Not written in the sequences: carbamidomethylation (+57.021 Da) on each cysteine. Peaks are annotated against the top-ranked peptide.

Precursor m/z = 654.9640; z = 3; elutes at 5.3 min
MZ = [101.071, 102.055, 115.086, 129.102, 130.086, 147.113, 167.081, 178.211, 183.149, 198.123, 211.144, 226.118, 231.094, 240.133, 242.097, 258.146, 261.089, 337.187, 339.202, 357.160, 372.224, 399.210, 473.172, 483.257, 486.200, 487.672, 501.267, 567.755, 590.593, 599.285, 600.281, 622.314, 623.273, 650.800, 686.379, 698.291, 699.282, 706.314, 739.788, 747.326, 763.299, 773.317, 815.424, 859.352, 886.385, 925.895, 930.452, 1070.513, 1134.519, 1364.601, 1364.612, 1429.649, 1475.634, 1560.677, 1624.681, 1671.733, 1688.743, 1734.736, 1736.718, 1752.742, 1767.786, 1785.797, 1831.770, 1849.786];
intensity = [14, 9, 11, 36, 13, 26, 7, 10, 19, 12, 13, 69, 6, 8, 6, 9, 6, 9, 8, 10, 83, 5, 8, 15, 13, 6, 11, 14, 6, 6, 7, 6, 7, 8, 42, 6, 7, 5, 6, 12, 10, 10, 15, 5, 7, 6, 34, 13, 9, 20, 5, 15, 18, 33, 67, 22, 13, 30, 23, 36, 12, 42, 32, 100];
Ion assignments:
147.113: y1
372.224: y3
501.267: y4
686.379: y6
815.424: y7
930.452: y8
1134.519: y10
567.755: y10++
1364.601: y12
747.326: y13++
1624.681: y14
1752.742: y15
1849.786: y16
211.144: b2
339.202: b3
599.285: b5
129.102: y1-H2O
130.086: y1-NH3
258.146: y2-NH3
483.257: y4-H2O
399.210: y7-H2O++
1070.513: y10-CH4SO
623.273: y11-H2O++
1429.649: y13-CH4SO
1475.634: y13-H2O
1560.677: y14-CH4SO
1688.743: y15-CH4SO
1734.736: y15-H2O
1785.797: y16-CH4SO
1831.770: y16-H2O
183.149: a2
198.123: internal-PQ-CO
226.118: internal-PQ
261.089: internal-ME
357.160: internal-PQM
486.200: internal-PQME
101.071: immonium Q
102.055: immonium E
First choice: LPQMETEGM[Oxidation]DEGKEPQK
Confidence: confident
Chemical formula: C80H131N21O32S2
Calculated mass: 1961.8710 Da
Precursor error: -0.4 ppm
Explained intensity: 81%
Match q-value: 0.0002
Residues the ladder does not order: T6-E7, G8-M9, G12-K13, P15-Q16

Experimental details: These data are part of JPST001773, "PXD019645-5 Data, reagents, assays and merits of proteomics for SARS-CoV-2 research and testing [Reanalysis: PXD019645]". The sample was digested using trypsin. Analysis was carried out on Orbitrap Fusion Lumos.